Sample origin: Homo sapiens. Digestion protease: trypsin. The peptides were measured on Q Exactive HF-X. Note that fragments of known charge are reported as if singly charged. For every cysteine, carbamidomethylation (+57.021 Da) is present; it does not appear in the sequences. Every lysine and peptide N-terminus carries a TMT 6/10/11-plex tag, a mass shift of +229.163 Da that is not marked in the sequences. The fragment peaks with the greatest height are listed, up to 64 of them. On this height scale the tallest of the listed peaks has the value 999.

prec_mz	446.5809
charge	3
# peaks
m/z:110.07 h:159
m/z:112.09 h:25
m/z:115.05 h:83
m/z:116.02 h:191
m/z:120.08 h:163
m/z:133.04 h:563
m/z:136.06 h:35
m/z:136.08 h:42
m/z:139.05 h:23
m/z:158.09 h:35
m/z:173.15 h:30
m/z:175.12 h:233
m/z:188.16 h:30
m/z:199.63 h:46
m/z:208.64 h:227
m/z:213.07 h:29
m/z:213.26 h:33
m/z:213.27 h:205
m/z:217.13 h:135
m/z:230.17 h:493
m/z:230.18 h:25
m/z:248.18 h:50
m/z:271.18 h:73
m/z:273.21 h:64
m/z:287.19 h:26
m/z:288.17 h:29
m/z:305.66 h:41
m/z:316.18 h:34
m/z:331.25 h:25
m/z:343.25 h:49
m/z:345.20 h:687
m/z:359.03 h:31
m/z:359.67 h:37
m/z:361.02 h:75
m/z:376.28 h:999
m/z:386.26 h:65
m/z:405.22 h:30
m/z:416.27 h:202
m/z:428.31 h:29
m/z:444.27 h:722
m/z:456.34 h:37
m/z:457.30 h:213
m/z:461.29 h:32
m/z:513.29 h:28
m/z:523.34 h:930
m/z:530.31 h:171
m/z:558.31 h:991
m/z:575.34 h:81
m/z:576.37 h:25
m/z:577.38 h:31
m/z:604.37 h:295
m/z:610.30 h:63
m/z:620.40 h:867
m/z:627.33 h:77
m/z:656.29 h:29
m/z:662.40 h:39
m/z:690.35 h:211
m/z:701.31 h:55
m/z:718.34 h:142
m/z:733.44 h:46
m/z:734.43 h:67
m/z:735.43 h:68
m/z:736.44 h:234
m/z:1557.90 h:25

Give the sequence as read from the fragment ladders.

Precursor m/z = 446.5809, charge = 3+, neutral mass = 1336.721 Da.

Starting from water plus a proton (19.018), the y series reads from the C-terminus:
y1 376.28: +357.26 = K(+229.16)
y2 523.34: +147.06 = F
y3 620.40: +97.06 = P
Delta mass, final y ion to intact peptide (MH+): 717.33 = a gap, not read here

b ladder, starting at 1.007 for a proton, read from the N-terminus:
b1 345.20: +344.19 = D with the terminal +229.16
b2 444.27: +99.07 = V
b3 558.31: +114.04 = N
b4 718.34: +160.03 = C(+57.02)
(MH+ - H2O) less the final b ion: 601.38 = a gap, not read here

The sequence assigned to this spectrum is DVNCPFK, and its computed mass is 1336.722 Da.

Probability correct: 0.99
Annotation: y1 376.28; y2 523.34; y3 620.40; b1 345.20; b2 444.27; b3 558.31; b4 718.34; b4-NH3 701.31; a2 416.27; a3 530.31; a4 690.35; Imm-F 120.08; Imm-C(cam) 133.04; intact tag 230.17